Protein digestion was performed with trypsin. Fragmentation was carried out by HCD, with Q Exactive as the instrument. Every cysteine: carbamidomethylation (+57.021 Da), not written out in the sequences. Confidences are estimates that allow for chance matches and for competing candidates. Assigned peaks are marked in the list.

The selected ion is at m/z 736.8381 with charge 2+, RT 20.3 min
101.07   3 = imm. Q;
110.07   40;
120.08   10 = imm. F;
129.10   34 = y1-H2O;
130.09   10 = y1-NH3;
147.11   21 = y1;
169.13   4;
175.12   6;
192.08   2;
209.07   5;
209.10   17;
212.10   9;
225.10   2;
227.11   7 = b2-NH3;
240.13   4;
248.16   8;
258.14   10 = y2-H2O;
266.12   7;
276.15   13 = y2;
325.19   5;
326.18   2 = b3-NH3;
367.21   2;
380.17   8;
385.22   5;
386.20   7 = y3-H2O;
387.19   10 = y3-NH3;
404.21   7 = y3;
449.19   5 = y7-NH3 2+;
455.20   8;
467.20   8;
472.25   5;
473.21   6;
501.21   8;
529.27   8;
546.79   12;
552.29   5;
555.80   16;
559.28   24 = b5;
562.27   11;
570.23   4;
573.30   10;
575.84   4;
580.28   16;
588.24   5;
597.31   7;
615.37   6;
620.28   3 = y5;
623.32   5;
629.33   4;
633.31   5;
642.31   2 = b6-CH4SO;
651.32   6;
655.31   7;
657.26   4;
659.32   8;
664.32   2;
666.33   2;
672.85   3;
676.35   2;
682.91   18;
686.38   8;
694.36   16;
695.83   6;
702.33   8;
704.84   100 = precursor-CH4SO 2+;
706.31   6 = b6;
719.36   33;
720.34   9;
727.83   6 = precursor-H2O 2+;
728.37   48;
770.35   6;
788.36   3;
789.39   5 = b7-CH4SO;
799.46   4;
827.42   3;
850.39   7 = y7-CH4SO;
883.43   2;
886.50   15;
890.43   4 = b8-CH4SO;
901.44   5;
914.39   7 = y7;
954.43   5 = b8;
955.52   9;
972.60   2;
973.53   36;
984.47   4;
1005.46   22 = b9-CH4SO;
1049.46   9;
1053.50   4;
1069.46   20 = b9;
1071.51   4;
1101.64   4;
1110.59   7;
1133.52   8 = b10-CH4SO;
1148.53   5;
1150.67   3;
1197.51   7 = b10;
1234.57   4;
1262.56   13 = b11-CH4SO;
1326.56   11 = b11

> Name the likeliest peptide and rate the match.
{"SRVTDM(+15.99)FTDQEK": "99%"}

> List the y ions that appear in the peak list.
y1, y2, y3, y5 and y7.

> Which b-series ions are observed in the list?
b5, b6, b8, b9, b10 and b11.